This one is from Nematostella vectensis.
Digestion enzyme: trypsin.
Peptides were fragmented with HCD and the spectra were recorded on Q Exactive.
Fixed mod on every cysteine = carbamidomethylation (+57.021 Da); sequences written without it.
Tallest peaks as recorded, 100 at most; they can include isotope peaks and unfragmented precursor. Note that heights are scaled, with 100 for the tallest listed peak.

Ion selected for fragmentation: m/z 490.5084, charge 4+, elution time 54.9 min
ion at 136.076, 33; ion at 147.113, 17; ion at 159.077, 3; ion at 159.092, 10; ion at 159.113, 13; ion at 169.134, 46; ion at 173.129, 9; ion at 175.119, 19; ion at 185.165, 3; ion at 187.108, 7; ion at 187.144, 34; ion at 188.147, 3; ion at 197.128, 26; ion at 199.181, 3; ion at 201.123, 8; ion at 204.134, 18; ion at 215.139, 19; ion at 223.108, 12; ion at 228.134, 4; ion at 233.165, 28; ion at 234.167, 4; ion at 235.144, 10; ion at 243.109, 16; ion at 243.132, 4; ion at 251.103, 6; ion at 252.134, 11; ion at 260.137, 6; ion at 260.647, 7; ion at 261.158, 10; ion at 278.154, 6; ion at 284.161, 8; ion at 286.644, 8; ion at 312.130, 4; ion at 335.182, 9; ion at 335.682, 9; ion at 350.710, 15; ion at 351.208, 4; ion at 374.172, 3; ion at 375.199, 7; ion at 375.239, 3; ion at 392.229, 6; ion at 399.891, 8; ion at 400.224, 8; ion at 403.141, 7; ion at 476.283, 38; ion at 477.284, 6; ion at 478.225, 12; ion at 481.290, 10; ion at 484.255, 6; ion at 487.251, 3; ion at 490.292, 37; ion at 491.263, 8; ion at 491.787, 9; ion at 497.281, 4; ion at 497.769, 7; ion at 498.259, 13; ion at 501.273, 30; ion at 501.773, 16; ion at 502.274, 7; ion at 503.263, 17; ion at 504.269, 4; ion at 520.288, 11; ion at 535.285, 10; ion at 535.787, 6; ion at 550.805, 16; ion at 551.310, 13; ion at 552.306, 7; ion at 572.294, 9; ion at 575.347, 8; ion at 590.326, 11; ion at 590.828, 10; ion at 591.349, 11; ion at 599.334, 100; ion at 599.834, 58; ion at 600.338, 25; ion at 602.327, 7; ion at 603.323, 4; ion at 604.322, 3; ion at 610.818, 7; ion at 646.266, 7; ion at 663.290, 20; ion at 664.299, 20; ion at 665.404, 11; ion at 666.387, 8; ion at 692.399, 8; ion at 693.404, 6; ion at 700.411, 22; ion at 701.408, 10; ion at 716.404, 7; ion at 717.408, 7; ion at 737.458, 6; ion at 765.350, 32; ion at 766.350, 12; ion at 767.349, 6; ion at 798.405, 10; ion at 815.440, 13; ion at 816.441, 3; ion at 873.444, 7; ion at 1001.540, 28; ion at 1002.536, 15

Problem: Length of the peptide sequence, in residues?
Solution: 17 residues.

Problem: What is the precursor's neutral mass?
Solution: M = (m/z − 1.00728) × 4 = 1958.004 Da.

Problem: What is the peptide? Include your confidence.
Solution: FINQCVPVSVDKRPDGK, probability 0.99

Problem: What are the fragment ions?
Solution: 147.113 y1, 187.108 y2-NH3, 204.134 y2, 233.165 a2, 234.167 a2 iso1, 261.158 b2, 284.161 int. PVS, 350.710 y6^2, 351.208 y6^2 iso1, 375.199 b3, 399.891 y11^3, 400.224 y11^3 iso1, 403.141 int. NQC, 497.281 int. DKRP, 498.259 int. PVSVD, 501.273 y9^2, 501.773 y9^2 iso1, 502.274 y9^2 iso2, 503.263 b4, 504.269 b4 iso1, 550.805 y10^2, 551.310 y10^2 iso1, 590.326 y11-H2O^2, 590.828 y11-H2O^2 iso1, 599.334 y11^2, 599.834 y11^2 iso1, 600.338 y11^2 iso2, 646.266 b5-NH3, 663.290 b5, 700.411 y6, 701.408 y6 iso1, 798.405 y7-NH3, 815.440 y7, 816.441 y7 iso1, 1001.540 y9, 1002.536 y9 iso1

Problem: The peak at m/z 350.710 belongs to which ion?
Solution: m/z 350.710 = y6^2; the last 6 residues (KRPDGK), charge 2+.

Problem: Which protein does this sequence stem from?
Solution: thioredoxin-disulfide reductase (NADPH) (NEMVEDRAFT_v1g88954, A7RPR5), residues 236 to 252.

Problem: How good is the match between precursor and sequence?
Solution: Calc. m/z 490.5084, error +0.1 ppm.